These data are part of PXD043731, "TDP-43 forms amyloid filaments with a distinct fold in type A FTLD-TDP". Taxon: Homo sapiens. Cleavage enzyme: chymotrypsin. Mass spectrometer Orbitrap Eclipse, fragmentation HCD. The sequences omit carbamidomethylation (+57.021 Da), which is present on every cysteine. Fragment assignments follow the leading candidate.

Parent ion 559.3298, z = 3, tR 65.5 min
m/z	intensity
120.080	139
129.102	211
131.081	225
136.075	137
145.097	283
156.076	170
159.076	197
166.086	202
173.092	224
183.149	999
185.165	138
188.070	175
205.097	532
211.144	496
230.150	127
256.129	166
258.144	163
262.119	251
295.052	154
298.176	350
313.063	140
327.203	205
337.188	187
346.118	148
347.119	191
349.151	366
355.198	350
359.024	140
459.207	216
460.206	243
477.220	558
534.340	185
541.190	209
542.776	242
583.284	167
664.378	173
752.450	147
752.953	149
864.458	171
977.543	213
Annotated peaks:
664.378,y7
864.458,y9 +AE
977.543,y10 +L
752.450,y15 2+
173.092,b2 +TA
129.102,y1-H2O
145.097,a2
120.080,immonium F
752.953,y15 2+ isotope
Ranking:
1. TAAITKILAEGGGAKFK: probable
Chemical formula: C76H130N20O22
Monoisotopic mass: 1674.9669 Da
Mass error: +0.4 ppm
Explained intensity: 18%
Bond coverage: 4 of 16
From protein: Elongation factor Tu, mitochondrial (TUFM, P49411)
Location: 77-93